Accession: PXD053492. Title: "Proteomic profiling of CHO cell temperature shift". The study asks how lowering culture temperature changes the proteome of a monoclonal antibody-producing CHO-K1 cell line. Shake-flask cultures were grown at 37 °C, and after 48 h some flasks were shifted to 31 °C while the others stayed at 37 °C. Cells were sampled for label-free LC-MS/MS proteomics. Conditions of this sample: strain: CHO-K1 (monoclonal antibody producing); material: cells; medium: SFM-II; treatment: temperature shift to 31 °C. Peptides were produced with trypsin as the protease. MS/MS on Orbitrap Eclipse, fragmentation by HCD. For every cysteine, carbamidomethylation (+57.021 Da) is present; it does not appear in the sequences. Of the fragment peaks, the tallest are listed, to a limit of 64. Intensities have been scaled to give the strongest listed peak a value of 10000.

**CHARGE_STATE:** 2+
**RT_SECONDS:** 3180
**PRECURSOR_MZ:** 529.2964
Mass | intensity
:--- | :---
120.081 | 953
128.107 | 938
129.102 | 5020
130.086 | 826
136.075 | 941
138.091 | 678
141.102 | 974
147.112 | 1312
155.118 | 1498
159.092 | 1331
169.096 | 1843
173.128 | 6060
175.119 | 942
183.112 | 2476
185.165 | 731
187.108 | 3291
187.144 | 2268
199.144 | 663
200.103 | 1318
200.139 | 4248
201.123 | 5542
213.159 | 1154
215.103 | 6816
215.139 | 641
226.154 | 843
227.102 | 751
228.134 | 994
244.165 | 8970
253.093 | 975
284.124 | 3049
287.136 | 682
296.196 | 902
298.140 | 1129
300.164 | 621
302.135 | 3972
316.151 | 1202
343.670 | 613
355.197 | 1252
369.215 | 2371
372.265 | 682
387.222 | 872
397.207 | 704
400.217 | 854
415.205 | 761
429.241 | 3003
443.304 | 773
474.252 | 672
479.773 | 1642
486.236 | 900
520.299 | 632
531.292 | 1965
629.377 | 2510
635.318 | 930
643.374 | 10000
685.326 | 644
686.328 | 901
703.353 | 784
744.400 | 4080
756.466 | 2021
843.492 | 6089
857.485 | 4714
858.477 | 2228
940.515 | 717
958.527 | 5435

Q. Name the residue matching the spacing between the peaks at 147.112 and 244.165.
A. gap=97.053; residue=proline (P); residue mass=97.053

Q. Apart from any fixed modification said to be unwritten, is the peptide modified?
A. No.

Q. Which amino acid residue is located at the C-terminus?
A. Lysine, i.e. K.

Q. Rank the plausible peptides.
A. VDSLLSAQPK
Match confidence: confident

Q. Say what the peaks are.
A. 129.102 is y1-H2O, 130.086 is y1-NH3, 147.112 is y1, 173.128 is int SL-CO, 183.112 is int SL-H2O, 187.108 is a2, 200.103 is int AQ, 201.123 is int SL, 215.103 is b2, 226.154 is y2-H2O, 244.165 is y2, 284.124 is b3-H2O, 287.136 is int SAQ, 298.140 is int DSL-H2O, 302.135 is b3, 316.151 is int DSL, 355.197 is y3-NH3, 397.207 is b4-H2O, 400.217 is int LSAQ, 479.773 is y9++, 520.299 is parent-H2O++, 643.374 is y6, 756.466 is y7, 843.492 is y8, 940.515 is y9-H2O, 958.527 is y9

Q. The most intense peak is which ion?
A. That's y6 at m/z 643.374, in other words the last 6 residues (LSAQPK), charge 1+.

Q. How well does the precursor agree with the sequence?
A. Theoretical m/z = 529.2980, thus error = -3.1 ppm.